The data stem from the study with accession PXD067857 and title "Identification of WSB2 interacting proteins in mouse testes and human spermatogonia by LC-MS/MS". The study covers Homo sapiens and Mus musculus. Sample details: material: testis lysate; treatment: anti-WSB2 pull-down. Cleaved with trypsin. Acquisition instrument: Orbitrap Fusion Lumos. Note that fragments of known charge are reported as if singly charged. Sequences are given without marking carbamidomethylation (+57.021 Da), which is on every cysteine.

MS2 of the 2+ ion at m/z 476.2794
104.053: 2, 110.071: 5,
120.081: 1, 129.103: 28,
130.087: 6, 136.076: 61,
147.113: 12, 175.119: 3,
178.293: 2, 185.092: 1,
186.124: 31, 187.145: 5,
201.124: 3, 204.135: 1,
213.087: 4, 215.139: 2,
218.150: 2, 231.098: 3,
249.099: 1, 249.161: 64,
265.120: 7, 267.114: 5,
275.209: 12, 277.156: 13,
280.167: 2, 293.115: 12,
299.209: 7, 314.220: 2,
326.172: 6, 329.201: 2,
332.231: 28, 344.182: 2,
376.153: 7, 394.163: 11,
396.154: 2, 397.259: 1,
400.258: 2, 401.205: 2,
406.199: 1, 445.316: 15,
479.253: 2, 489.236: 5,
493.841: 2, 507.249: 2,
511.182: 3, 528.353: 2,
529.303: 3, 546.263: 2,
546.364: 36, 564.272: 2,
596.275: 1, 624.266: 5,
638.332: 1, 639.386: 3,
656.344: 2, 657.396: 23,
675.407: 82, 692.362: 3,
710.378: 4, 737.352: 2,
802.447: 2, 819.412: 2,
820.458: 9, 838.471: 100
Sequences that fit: {"IYETLGKK": "99%"}
Mods: none; Chemical formula: C44H74N10O13; Calculated mass: 950.5437 Da; Matched intensity: 90%; Bonds covered: 7 of 7; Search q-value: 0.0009; Measured neutral mass: 950.544 Da; Order not shown by the fragments: none
Fragment annotation:
y1-H2O 129.103
y1-NH3 130.087
immonium Y 136.076
y1 147.113
int GK 186.124
int TL-CO 187.145
int ET-H2O 213.087
int TL 215.139
int ET 231.098
a2 249.161
int YE-CO 265.120
y2 275.209
b2 277.156
int YE 293.115
int LGK 299.209
y3-H2O 314.220
int ETL-H2O 326.172
y6-H2O++ 329.201
y3 332.231
int ETL 344.182
int YET-H2O 376.153
int YET 394.163
int TLGK 400.258
int ETLG 401.205
b3 406.199
y4 445.316
a4 479.253
b4-H2O 489.236
b4 507.249
y5-H2O 528.353
y5 546.364
y6-H2O 657.396
y6 675.407
y7-H2O 820.458
y7 838.471